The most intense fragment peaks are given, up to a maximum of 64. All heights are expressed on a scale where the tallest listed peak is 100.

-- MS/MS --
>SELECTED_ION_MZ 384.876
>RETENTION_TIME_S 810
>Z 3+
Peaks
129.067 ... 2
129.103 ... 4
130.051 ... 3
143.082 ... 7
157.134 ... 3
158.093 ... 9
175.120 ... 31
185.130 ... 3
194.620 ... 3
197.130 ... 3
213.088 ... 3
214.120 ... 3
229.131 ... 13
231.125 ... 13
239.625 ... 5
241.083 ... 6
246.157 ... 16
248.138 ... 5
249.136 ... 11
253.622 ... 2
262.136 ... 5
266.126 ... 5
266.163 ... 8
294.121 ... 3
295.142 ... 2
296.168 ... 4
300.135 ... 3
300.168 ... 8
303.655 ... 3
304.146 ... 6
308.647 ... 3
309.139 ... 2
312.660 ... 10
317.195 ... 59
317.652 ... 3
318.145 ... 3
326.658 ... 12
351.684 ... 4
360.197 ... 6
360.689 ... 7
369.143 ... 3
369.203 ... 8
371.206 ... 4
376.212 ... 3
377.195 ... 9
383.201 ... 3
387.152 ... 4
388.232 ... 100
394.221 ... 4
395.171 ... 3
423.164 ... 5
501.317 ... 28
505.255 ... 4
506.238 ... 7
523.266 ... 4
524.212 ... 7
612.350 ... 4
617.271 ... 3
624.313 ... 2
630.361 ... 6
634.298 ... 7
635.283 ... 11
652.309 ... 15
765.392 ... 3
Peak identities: {"175.120": "y1", "246.157": "y2", "317.195": "y3", "388.232": "y4", "194.620": "y4^2+", "501.317": "y5", "630.361": "y6", "266.163": "b2", "394.221": "b3", "523.266": "b4", "262.136": "b4^2+", "652.309": "b5", "326.658": "b5^2+", "765.392": "b6", "383.201": "b6^2+", "158.093": "y1-NH3", "229.131": "y2-NH3", "300.168": "y3-NH3", "371.206": "y4-NH3", "612.350": "y6-H2O", "249.136": "b2-NH3", "376.212": "b3-H2O", "377.195": "b3-NH3", "505.255": "b4-H2O", "506.238": "b4-NH3", "253.622": "b4-NH3^2+", "634.298": "b5-H2O", "635.283": "b5-NH3", "317.652": "b5-H2O^2+", "318.145": "b5-NH3^2+", "624.313": "a5", "143.082": "int(AA)", "157.134": "int(LA-CO)", "185.130": "int(LA)", "214.120": "int(AAA)", "266.126": "int(HQ)", "369.143": "int(QEE-H2O)", "387.152": "int(QEE)", "395.171": "int(HQE)", "524.212": "int(HQEE)"}
Leading candidate: KHQEELAAAR - 0.99
Modified residues: none
Monoisotopic mass: 1151.6047 Da
Matched intensity: 79%
Backbone bonds with an ion: 8 of 9
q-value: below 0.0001
Protein: Eukaryotic translation initiation factor 3 subunit A (LOC113502878, A0A7E5WI27)
Residues: 843-852
Taxon: Trichoplusia ni
Precursor neutral mass: 1151.606 Da
Residues the ladder does not order: K1-H2

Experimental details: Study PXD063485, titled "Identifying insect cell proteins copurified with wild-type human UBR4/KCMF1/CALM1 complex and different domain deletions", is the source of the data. The sample was obtained from Trichoplusia ni. Cleaved with trypsin. Precursors were fragmented using HCD; instrument: Orbitrap Exploris 480.